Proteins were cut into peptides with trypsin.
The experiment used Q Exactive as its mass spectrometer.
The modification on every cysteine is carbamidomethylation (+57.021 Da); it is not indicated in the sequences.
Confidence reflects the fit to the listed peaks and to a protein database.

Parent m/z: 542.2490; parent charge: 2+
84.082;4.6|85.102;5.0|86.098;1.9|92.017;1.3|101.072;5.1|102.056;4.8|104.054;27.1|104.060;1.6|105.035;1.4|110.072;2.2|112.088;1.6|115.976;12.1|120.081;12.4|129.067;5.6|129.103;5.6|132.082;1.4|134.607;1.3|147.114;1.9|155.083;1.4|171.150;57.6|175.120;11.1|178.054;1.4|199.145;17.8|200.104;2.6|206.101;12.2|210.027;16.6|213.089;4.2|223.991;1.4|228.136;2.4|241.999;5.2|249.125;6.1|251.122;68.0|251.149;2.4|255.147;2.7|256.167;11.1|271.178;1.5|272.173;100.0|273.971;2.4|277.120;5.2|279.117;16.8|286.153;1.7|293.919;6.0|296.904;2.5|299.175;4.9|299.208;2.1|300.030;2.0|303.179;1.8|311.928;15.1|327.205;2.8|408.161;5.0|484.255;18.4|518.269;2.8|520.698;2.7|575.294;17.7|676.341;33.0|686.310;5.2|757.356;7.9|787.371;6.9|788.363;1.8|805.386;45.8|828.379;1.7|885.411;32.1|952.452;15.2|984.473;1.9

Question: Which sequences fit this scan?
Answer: MFETGSQQR (99%)

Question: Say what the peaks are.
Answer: 101.072 = imm(Q) | 102.056 = imm(E) | 104.054 = imm(M) | 112.088 = imm(R-NH3) | 120.081 = imm(F) | 175.120 = y1 | 251.122 = a2 | 279.117 = b2 | 286.153 = y2-NH3 | 303.179 = y2 | 408.161 = b3 | 518.269 = y4 | 575.294 = y5 | 676.341 = y6 | 787.371 = y7-H2O | 788.363 = y7-NH3 | 805.386 = y7 | 952.452 = y8
Looks chimeric with: VVGAASDPDPR (2+), giving 199.145 = b2 | 256.167 = b3 | 272.173 = y2 | 327.205 = b4 | 484.255 = y4 | 686.310 = y6 | 757.356 = y7 | 885.411 = y9